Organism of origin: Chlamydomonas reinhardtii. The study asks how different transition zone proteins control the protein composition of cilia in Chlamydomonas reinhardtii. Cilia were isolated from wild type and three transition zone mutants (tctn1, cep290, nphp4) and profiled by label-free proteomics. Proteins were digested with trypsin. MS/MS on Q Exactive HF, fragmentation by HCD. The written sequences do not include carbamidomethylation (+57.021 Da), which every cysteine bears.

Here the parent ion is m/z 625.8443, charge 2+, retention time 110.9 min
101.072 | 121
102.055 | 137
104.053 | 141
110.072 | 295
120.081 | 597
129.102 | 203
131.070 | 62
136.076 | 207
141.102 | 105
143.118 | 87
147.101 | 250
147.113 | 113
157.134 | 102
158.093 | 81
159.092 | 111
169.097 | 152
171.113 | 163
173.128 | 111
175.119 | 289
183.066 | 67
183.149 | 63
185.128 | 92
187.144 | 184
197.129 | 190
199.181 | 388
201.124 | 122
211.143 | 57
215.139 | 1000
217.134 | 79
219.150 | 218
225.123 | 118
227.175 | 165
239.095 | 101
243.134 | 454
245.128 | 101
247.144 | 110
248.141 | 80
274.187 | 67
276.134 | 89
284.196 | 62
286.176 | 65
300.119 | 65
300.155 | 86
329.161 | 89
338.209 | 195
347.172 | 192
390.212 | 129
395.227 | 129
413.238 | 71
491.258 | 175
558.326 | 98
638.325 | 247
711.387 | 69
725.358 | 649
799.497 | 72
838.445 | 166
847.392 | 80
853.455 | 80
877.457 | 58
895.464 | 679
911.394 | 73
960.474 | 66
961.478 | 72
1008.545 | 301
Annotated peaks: 102.055 -> a1, 120.081 -> immonium F, 143.118 -> int. LG-CO, 158.093 -> y1-NH3, 171.113 -> int. LG, 173.128 -> int. LS-CO, 175.119 -> y1, 199.181 -> int. LL-CO, 201.124 -> int. LS, 215.139 -> a2, 225.123 -> b2-H2O, 227.175 -> int. LL, 243.134 -> b2, 245.128 -> y2-NH3, 284.196 -> int. LLG, 338.209 -> b3-H2O, 390.212 -> y4, 395.227 -> b4-H2O, 413.238 -> b4, 491.258 -> y5, 638.325 -> y6, 725.358 -> y7, 838.445 -> y8, 877.457 -> y9-H2O, 895.464 -> y9, 1008.545 -> y10
Proposed peptide: ELLGLSFTGASR (firm, 99%)
Modifications: none
Molecular formula: C55H91N15O18
Calculated monoisotopic mass: 1249.6667 Da
Mass error: +5.9 ppm
Matched intensity: 60%
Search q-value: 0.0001
Protein's organism: Chlamydomonas reinhardtii